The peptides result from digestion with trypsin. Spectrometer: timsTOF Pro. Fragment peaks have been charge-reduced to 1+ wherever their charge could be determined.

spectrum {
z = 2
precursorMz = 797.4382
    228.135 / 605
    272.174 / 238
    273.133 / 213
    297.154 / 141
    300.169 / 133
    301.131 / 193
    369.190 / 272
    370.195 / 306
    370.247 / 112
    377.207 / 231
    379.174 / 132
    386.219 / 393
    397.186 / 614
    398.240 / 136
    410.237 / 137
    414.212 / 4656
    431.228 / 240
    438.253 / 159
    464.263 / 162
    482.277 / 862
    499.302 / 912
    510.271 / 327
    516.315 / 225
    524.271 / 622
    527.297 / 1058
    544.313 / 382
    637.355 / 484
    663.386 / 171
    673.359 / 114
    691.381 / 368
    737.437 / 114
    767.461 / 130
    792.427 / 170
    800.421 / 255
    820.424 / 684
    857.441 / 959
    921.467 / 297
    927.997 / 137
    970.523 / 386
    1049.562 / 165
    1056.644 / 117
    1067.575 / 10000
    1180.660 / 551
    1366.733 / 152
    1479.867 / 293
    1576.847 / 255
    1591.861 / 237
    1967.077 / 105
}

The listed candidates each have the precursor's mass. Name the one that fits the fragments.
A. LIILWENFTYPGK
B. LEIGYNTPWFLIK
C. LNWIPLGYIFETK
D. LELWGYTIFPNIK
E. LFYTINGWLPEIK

C
Match counts for b and y ions: 0 for A, 0 for B, 13 for C, 0 for D and 0 for E.

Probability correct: 0.99
Annotated peaks: 228.14 b2; 272.17 int WI-CO; 273.13 int NW-CO; 300.17 int WI; 301.13 int NW; 377.21 y3; 386.22 a3; 397.19 b3-NH3; 414.21 b3; 431.23 int PLGY; 499.30 a4; 510.27 b4-NH3; 524.27 y4; 527.30 b4; 544.31 int PLGYI; 637.36 y5; 691.38 int PLGYIF; 737.44 b6; 800.42 y6; 857.44 y7; 970.52 y8; 1049.56 y9-H2O; 1067.58 y9; 1180.66 y10; 1366.73 y11